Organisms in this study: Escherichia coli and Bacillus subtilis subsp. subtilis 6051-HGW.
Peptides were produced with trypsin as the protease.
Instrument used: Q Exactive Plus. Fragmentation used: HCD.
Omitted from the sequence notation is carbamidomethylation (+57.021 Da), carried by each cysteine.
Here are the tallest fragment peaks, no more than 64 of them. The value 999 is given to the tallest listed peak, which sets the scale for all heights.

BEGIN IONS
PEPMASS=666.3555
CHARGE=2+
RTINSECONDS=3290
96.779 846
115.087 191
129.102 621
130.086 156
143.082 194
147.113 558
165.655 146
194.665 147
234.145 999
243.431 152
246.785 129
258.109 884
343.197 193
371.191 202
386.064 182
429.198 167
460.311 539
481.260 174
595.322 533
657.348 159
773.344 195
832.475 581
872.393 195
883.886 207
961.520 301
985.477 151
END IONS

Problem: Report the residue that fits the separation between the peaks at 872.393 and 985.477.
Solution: The match is leucine or isoleucine (L/I): gap 113.084, residue mass 113.084.

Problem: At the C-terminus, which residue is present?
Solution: K, lysine.

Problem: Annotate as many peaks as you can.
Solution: 115.087 [a2], 129.102 [y1-H2O], 130.086 [y1-NH3], 143.082 [b2], 147.113 [y1], 234.145 [y2], 258.109 [b3], 343.197 [a4], 371.191 [b4], 429.198 [int ADLE], 460.311 [y4], 481.260 [y8²⁺], 595.322 [y10²⁺], 657.348 [parent-H2O²⁺], 832.475 [y7], 872.393 [b8], 961.520 [y8], 985.477 [b9]

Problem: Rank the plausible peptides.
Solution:
  AADLEKEDLLSK | 0.99

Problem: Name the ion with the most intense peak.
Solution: Ion y2 is the peak at m/z 234.145: the last 2 residues (SK), charge 1+.